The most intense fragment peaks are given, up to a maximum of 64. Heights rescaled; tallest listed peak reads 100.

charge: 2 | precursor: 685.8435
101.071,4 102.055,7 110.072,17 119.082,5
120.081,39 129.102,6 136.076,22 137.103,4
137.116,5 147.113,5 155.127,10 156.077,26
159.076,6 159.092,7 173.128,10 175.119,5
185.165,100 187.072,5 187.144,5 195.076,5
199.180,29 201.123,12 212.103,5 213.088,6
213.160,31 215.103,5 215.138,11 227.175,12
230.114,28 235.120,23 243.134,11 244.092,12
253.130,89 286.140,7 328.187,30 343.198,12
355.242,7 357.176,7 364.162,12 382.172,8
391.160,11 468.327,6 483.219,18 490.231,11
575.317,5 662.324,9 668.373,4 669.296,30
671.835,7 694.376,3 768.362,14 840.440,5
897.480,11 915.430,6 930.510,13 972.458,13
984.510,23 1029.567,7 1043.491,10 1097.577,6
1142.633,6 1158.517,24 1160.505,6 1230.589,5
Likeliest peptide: LVDAGFVWTEPH
Reliability: very strong, 99%
Modifications: none | Theoretical neutral mass: 1369.6667 Da | Precursor mass error: +4.2 ppm | Share of listed intensity explained: 61% | Bond coverage: 10 of 11 | Protein match: 60S ribosomal export protein NMD3 (NMD3, Q96D46) | Residues: 95-106 | Species: Homo sapiens | Order taken from the database: L1-V2
What each peak is: immonium E = 102.06, immonium H = 110.07, immonium F = 120.08, y1 = 156.08, internal DA-CO = 159.08, immonium W = 159.09, a2 = 185.17, internal DA = 187.07, b2 = 213.16, internal VD = 215.10, y2-H2O = 235.12, internal DAG = 244.09, y2 = 253.13, internal VDA = 286.14, b3 = 328.19, y3-H2O = 364.16, y3 = 382.17, internal DAGF = 391.16, y4 = 483.22, y5 = 669.30, y6 = 768.36, y7 = 915.43, y8 = 972.46, y9 = 1043.49, y10 = 1158.52

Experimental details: The sample derives from Homo sapiens. Fragmentation mode: HCD.